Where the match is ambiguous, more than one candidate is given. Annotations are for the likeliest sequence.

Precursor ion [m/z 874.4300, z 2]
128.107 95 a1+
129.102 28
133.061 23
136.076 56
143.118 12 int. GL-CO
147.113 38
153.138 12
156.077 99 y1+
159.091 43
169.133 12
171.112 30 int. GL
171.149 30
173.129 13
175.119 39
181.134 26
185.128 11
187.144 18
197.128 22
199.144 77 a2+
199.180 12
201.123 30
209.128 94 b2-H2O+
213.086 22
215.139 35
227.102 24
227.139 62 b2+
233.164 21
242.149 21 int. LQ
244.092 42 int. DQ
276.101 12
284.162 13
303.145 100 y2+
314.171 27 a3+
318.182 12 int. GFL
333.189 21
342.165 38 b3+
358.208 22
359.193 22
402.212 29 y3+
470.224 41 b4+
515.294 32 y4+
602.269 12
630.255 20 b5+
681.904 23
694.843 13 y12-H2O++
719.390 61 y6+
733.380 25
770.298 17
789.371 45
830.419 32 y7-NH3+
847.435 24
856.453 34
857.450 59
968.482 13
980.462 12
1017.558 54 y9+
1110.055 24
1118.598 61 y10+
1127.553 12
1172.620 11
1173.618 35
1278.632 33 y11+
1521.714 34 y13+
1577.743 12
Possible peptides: {"[+42.0106]-LADQC[+57.0215]TGLQGFLVFH": 0.99}
Modified residues: acetylation on the N-terminus and carbamidomethylation on C5 | Mass error: +3.1 ppm | Intensity explained: 54% | Neutral mass: 1746.845 Da | Residues the ladder does not order: L1-A2, G7-Q9, G10-F11

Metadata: Sample species: Homo sapiens. Fragmented by HCD.